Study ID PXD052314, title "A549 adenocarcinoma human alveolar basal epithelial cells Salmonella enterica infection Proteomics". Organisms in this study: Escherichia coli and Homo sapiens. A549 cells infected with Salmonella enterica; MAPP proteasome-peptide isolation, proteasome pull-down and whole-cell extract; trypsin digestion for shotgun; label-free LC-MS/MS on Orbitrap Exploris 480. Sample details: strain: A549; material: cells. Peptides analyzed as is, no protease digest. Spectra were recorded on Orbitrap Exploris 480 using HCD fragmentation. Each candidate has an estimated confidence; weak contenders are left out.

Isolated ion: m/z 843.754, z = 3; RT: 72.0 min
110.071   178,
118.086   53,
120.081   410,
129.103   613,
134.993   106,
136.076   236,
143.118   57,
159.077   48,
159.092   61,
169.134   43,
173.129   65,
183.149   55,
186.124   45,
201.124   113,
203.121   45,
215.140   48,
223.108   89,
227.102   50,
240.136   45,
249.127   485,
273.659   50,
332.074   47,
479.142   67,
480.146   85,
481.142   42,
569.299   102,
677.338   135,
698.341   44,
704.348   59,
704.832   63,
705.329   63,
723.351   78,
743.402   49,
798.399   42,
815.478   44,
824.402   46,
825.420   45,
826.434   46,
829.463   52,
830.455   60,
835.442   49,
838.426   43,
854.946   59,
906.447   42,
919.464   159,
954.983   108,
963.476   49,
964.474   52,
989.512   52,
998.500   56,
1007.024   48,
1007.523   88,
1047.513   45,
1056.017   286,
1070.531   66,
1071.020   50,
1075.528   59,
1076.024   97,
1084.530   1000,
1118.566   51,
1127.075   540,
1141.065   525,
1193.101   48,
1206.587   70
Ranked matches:
  IENHEGVRRFDEILEASDGIMV, probability 90%
Modifications: none | Chemical formula: C108H173N31O37S | Theoretical neutral mass: 2528.2329 Da | Backbone bonds with an ion: 10 of 21 | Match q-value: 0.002 | Source protein: Pyruvate kinase PKM (PKM, P14618) | Protein's organism: Homo sapiens | Measured neutral mass: 2528.240 Da | Stretches of unproven order: I1-D11, E12-I13
Marked peaks: {"Imm-H": 110.07, "y(1)": 118.09, "Imm-F": 120.08, "internal AS": 159.08, "a(2)": 215.14, "y(2)": 249.13, "b(11)++": 677.34, "b(13)++": 798.40, "b(14)++": 854.95, "b(15)++": 919.46, "b(16)++": 954.98, "b(17)++": 998.50, "b(18)++": 1056.02, "b(19)-H2O++": 1075.53, "b(19)-H2O++ isotope": 1076.02, "b(19)++": 1084.53, "b(20)++": 1141.07, "b(21)++": 1206.59}